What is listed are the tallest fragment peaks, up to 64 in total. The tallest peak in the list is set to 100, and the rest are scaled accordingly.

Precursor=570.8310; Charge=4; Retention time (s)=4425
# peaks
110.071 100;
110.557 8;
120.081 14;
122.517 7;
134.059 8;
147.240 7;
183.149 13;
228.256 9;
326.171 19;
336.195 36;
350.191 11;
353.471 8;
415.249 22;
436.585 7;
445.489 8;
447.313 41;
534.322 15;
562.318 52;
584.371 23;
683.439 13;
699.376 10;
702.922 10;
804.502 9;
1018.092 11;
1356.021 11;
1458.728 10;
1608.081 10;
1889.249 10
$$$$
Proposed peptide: [TMT6plex]-GQFHLPLDM[Oxidation]VTLVHAK[TMT6plex] (fairly high, 90%)
Modifications: a TMT 6/10/11-plex tag on the N-terminus, oxidation on M9 and a TMT 6/10/11-plex tag on K16; Formula: C99[13C]8H172N24[15N]2O26S; Calculated monoisotopic mass: 2279.2866 Da; Mass error: +3.6 ppm; Matched intensity: 64%; Cleavages seen: 6 of 15; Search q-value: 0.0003; Protein: Nebulin-related-anchoring protein (NRAP, G1T0G9); Position in protein: 1104-1119
Peak assignments: 110.071 H immonium | 120.081 F immonium | 326.171 int(PLD) | 350.191 b4^2 | 415.249 b2 | 447.313 y2 | 534.322 a3 | 562.318 b3 | 584.371 y3 | 683.439 y4 | 699.376 b4

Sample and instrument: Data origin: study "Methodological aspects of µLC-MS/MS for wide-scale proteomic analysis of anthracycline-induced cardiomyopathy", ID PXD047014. This one is from Oryctolagus cuniculus. Conditions of this sample: strain: New Zealand White; material: left ventricular myocardium; tmt channels: daunorubicin-treated and saline control, 3 animals each. Digestion: trypsin. Instrument: Q Exactive (fragmentation by HCD).